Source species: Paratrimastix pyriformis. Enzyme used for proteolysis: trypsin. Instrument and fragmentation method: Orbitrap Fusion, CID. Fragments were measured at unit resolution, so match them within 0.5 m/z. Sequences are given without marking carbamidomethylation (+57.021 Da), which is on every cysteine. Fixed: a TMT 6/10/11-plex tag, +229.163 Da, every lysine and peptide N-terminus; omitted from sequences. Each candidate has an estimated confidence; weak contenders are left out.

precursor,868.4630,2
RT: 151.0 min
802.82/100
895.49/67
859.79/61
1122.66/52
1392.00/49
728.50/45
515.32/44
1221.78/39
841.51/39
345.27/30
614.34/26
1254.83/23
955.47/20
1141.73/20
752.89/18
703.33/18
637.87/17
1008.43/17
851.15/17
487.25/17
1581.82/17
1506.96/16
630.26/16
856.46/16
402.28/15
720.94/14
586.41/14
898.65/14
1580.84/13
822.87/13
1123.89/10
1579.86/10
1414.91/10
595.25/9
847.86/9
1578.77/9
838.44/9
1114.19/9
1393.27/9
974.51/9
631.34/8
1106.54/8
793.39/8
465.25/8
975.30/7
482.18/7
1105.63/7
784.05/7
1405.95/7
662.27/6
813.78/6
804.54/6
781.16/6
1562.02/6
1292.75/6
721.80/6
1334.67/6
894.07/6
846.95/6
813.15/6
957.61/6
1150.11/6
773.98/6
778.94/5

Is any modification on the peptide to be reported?
No reportable modification.

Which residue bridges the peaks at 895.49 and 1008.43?
Between the peaks lies a gap of 112.94, matching leucine or isoleucine (L/I), for which the residue mass is 113.08.

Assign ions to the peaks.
{"482.18": "y3+ +CFR", "595.25": "y4+ +L", "838.44": "y6+ +GW", "895.49": "y7+ +G", "1008.43": "y8+ +I", "1122.66": "y9+ +N", "1221.78": "y10+ +V", "1334.67": "y11+ +L", "1392.00": "y12+ +G", "345.27": "b1+ +D", "402.28": "b2+ +G", "515.32": "b3+ +L", "614.34": "b4+ +V", "728.50": "b5+ +N", "841.51": "b6+ +I", "898.65": "b7+ +G", "955.47": "b8+ +G", "1141.73": "b9+ +W", "1254.83": "b10+ +L", "1414.91": "b11+ +C", "1562.02": "b12+ +F", "465.25": "y3-NH3+", "1105.63": "y9-NH3+", "487.25": "a3+", "586.41": "a4+", "859.79": "prec-H2O++"}

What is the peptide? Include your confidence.
1) DGLVNIGGWLCFR	99%